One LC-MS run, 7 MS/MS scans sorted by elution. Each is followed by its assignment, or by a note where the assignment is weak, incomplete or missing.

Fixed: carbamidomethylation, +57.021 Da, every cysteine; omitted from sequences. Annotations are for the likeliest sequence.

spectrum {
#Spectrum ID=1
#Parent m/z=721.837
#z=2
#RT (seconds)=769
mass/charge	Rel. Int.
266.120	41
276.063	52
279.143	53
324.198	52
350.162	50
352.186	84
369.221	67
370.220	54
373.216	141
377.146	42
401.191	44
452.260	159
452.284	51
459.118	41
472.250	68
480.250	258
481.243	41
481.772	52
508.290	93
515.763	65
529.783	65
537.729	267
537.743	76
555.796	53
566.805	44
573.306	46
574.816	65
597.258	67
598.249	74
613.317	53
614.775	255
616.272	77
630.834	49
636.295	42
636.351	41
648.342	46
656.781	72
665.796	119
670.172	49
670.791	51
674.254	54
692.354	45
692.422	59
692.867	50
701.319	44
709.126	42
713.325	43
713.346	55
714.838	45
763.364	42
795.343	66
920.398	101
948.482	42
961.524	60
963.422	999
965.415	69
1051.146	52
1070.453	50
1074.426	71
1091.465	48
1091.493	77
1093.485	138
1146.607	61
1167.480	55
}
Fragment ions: {"y3": 373.216, "y6": 795.343, "y8": 963.422, "y9": 1091.493, "y10 2+": 614.775, "b4": 480.250, "b6": 648.342, "b9": 1070.453, "y9-NH3 2+": 537.743, "y11-NH3 2+": 656.781, "a3": 324.198, "a4": 452.260, "prec-NH3 2+": 713.325}
Leading candidate: LTHQPACFDTPR, moderate
Observed mass: 1441.659 Da

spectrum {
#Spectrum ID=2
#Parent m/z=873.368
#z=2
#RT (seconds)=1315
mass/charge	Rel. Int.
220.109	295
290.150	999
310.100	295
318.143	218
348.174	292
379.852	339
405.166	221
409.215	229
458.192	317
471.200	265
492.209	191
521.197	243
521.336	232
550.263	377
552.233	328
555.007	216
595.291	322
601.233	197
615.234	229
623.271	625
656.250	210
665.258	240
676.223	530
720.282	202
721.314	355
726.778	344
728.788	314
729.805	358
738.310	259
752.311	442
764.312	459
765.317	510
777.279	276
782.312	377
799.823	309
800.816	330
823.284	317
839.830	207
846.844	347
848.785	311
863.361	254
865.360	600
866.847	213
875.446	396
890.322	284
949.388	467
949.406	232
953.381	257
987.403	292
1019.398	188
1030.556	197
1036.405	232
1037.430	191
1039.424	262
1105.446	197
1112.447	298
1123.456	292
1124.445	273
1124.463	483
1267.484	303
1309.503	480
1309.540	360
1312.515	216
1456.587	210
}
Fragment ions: {"y9": 949.406, "y11": 1123.456, "y13": 1309.540, "y14": 1456.587, "y14 2+": 728.788, "y15 2+": 764.312, "y16 2+": 799.823, "b3": 290.150, "b6": 623.271, "y10-NH3": 1019.398, "y11-H2O": 1105.446, "y14-NH3 2+": 720.282, "b10-H2O": 953.381}
Leading candidate: FAAFGESSSSGT[-18.0106]EMNNK, very low; else FAAFGESSS[-18.0106]SGTEMNNK, very low; else FAAFGESSSS[-18.0106]GTEMNNK, very low; else FAAFGESSSSGTE[-18.0106]MNNK, very low
Too few site-determining ions to place the modification firmly.
Observed mass: 1744.721 Da

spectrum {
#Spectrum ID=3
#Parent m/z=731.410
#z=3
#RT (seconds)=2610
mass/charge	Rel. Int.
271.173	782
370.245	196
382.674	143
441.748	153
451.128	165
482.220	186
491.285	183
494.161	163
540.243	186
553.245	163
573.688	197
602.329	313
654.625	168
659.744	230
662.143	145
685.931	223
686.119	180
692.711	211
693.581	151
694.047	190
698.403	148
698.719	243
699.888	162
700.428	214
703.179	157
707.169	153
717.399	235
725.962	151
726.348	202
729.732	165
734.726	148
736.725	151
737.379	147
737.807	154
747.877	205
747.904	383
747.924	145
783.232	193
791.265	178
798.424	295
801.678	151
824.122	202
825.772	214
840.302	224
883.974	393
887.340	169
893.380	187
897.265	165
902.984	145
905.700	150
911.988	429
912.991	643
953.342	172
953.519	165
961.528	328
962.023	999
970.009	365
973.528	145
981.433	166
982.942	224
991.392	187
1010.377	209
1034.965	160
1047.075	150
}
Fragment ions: {"y9 2+": 491.285, "y14 2+": 747.904, "y15 2+": 798.424, "y18 2+": 911.988, "y19 2+": 961.528, "y20 2+": 1047.075, "b2": 271.173, "b3": 370.245, "b7": 698.403, "b9 2+": 441.748, "y18-H2O 2+": 902.984}
Leading candidate: VK[+43.0058]VGGLTPSLSEPHSTLVTVK, low
Observed mass: 2191.208 Da

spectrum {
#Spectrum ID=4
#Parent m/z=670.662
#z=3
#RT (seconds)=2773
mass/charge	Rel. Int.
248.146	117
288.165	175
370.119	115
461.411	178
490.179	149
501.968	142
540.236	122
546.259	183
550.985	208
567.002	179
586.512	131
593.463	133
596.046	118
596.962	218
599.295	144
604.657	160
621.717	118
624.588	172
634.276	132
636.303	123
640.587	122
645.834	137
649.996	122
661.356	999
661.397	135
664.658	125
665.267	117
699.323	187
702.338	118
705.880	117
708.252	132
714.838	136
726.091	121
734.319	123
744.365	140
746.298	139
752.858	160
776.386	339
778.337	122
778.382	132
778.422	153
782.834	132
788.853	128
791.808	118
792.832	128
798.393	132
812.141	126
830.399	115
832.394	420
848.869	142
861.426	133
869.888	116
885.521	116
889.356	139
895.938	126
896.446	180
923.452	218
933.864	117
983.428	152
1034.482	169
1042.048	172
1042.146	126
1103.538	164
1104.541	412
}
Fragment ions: {"y5": 661.356, "y6": 776.386, "y7": 923.452, "y12 2+": 702.338, "y14 2+": 832.394, "y15 2+": 896.446, "y9-H2O": 1103.538, "y9-NH3": 1104.541, "b13-H2O 2+": 714.838, "prec-H2O 3+": 664.658}
Leading candidate: AFKPYQGN[-17.0265]PTFDPEFIR, very low; else AFKPYQ[-17.0265]GNPTFDPEFIR, very low
Too few site-determining ions to place the modification firmly.
Observed mass: 2008.964 Da

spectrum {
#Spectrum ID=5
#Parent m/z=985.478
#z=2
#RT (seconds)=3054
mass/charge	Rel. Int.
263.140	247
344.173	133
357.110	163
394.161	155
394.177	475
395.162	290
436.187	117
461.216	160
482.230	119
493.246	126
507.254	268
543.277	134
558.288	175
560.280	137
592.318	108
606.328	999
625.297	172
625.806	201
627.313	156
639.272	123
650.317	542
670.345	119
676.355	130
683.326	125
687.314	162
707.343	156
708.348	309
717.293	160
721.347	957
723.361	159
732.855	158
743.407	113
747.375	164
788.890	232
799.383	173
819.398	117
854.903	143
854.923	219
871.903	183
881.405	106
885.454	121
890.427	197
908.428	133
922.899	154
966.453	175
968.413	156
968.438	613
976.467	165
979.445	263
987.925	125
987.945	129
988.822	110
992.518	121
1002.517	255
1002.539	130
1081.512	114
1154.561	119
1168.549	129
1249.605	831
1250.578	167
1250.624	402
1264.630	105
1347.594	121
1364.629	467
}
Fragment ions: {"y4": 482.230, "y6": 650.317, "y7": 707.343, "y9": 881.405, "y10": 968.438, "y11": 1081.512, "y13": 1249.605, "y13 2+": 625.297, "y14": 1364.629, "y16 2+": 788.890, "b2": 263.140, "b3": 394.177, "b4": 507.254, "b5": 606.328, "b6": 721.347, "b9": 1002.539, "y14-NH3": 1347.594, "y15-H2O 2+": 723.361, "prec-H2O 2+": 976.467}
Leading candidate: YVMIVDPAISSSGPAGSYR, very high
Calculated mass: 1968.9615 Da | Observed mass: 1968.941 Da

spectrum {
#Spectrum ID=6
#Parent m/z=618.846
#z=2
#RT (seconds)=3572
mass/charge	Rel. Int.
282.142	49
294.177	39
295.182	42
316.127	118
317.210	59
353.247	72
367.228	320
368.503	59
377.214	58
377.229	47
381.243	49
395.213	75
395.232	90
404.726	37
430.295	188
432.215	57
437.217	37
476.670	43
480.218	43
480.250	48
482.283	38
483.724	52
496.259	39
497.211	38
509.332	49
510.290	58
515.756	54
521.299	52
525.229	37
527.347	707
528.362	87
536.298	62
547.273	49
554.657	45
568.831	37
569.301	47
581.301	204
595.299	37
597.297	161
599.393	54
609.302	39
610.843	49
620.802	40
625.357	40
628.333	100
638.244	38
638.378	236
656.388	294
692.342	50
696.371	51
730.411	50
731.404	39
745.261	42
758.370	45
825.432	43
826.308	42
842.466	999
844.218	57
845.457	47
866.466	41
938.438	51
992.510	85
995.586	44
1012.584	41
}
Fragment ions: {"y3": 317.210, "y4": 430.295, "y5": 527.347, "y6": 656.388, "y7": 842.466, "b3": 282.142, "b5": 581.301, "y6-H2O": 638.378, "y7-NH3": 825.432, "b4-H2O": 377.214, "internal WE": 316.127, "internal PLAV": 381.243}
Leading candidate: [-18.0106]-ELGIWEPLAVK, moderate
Observed mass: 1235.677 Da

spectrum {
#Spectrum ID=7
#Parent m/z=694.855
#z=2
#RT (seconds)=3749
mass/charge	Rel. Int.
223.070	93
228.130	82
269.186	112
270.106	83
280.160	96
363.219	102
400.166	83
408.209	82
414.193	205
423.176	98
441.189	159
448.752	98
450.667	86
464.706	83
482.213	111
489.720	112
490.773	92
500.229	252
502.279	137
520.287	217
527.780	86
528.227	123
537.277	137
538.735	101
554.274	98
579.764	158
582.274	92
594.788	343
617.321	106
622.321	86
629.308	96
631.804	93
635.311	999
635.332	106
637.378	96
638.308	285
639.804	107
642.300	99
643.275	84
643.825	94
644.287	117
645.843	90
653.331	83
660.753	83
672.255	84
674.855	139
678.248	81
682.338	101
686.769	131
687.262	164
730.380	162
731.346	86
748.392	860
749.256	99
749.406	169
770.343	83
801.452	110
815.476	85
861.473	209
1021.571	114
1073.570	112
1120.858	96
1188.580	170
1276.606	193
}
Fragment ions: {"y4": 520.287, "y5": 635.311, "y6": 748.392, "y7": 861.473, "y9": 1073.570, "y9 2+": 537.277, "y10": 1188.580, "y10 2+": 594.788, "y11 2+": 638.308, "b5": 528.227, "y4-H2O": 502.279, "y6-H2O": 730.380, "y11-H2O 2+": 629.308, "a5": 500.229}
Leading candidate: LSDET[-18.0106]LIDIMTR, low; else LSDE[-18.0106]TLIDIMTR, very low; else LSD[-18.0106]ETLIDIMTR, very low
Too few site-determining ions to place the modification firmly.
Observed mass: 1387.695 Da

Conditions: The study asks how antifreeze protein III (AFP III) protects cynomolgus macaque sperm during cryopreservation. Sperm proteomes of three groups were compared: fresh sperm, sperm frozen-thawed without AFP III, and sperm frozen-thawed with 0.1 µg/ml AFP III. Experimental condition: organism: Macaca fascicularis; material: sperm. The digest was prepared with trypsin. Data were collected on timsTOF Pro.